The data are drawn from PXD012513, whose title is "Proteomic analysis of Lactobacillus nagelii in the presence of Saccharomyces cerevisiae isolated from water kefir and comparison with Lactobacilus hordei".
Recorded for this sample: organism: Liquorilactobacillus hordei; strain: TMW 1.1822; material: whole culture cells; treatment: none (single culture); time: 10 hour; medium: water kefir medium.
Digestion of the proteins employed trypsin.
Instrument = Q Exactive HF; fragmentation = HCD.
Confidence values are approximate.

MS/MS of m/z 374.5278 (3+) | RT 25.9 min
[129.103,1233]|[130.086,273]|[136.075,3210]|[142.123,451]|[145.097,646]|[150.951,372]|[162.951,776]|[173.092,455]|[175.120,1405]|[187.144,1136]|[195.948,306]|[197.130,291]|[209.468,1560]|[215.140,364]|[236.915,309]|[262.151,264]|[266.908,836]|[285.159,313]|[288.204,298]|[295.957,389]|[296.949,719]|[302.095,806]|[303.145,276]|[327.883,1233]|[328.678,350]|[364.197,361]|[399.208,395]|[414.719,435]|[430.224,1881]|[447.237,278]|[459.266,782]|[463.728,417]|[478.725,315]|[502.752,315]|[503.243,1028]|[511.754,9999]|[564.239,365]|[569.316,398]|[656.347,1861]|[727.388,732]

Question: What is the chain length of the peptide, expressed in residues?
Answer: Number of residues: 9.

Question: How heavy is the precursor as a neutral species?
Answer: 1120.562 Da, where the mass equals 3 times (m/z − 1.00728).

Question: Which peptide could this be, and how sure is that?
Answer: VYREDGNIR (secure, 98%)

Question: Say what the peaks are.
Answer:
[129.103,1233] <unassigned>|[130.086,273] <unassigned>|[136.075,3210] <imm(Y)>|[142.123,451] <unassigned>|[145.097,646] <unassigned>|[150.951,372] <unassigned>|[162.951,776] <unassigned>|[173.092,455] <unassigned>|[175.120,1405] <y1>|[187.144,1136] <unassigned>|[195.948,306] <unassigned>|[197.130,291] <unassigned>|[209.468,1560] <unassigned>|[215.140,364] <unassigned>|[236.915,309] <unassigned>|[262.151,264] <unassigned>|[266.908,836] <unassigned>|[285.159,313] <unassigned>|[288.204,298] <y2>|[295.957,389] <unassigned>|[296.949,719] <unassigned>|[302.095,806] <unassigned>|[303.145,276] <unassigned>|[327.883,1233] <unassigned>|[328.678,350] <unassigned>|[364.197,361] <unassigned>|[399.208,395] <unassigned>|[414.719,435] <unassigned>|[430.224,1881] <y7(2+)>|[447.237,278] <unassigned>|[459.266,782] <y4>|[463.728,417] <unassigned>|[478.725,315] <unassigned>|[502.752,315] <y8-H2O(2+)>|[503.243,1028] <y8-NH3(2+)>|[511.754,9999] <y8(2+)>|[564.239,365] <internal YRED>|[569.316,398] <unassigned>|[656.347,1861] <unassigned>|[727.388,732] <unassigned>

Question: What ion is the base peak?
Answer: Identity of m/z 511.754: y8(2+) - the last 8 residues (YREDGNIR), charge 2+.

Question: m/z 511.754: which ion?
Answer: The ion y8(2+) accounts for m/z 511.754: the last 8 residues (YREDGNIR), charge 2+.